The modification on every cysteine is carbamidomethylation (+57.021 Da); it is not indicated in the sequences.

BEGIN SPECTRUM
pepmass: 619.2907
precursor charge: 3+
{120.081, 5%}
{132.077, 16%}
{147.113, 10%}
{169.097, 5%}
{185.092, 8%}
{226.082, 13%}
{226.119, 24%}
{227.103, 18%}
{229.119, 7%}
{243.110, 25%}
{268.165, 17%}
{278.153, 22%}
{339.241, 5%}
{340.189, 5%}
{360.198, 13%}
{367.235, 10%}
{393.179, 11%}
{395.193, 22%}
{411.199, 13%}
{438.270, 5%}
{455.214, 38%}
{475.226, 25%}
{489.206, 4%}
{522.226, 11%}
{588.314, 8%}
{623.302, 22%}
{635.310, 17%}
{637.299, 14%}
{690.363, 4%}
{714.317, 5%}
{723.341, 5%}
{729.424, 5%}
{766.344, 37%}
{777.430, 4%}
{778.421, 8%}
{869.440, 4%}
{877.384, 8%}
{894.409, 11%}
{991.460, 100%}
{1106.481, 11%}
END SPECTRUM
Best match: NQPAPELDPQMLEDMK - 0.99
PTMs: none
Matched intensity: 76%
Cleavages seen: 12 of 15
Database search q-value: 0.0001
Organism: Trichoplusia ni
Order taken from the database: N1-Q2, P3-A4, P5-E6
Ions assigned: 147.11 [y1], 169.10 [int(PA)], 226.08 [b2-NH3], 226.12 [int(QP)], 227.10 [int(PE)], 229.12 [int(LD)], 243.11 [b2], 278.15 [y2], 340.19 [int(PEL)], 393.18 [y3], 395.19 [int(PAPE)], 411.20 [b4], 455.21 [int(PELD)], 522.23 [y4], 623.30 [int(PAPELD)], 635.31 [y5], 637.30 [b6], 714.32 [y12-H2O 2+], 723.34 [y12 2+], 766.34 [y6], 877.38 [y7-NH3], 894.41 [y7], 991.46 [y8], 1106.48 [y9]

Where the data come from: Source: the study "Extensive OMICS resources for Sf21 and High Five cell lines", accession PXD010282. Species listed for the study: Spodoptera frugiperda and Trichoplusia ni. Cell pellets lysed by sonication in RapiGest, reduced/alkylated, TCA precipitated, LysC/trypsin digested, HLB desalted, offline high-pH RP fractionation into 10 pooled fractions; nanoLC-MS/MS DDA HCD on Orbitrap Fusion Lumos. Recorded for this sample: strain: High Five; material: cells; extract: tryptic peptides, high pH reversed-phase prefractionated; method: MaxQuant Andromeda peak list, HCD FTMS. The enzyme used for digestion was trypsin. Processing: isotope clusters collapsed and converted to charge 1; other peaks left as measured.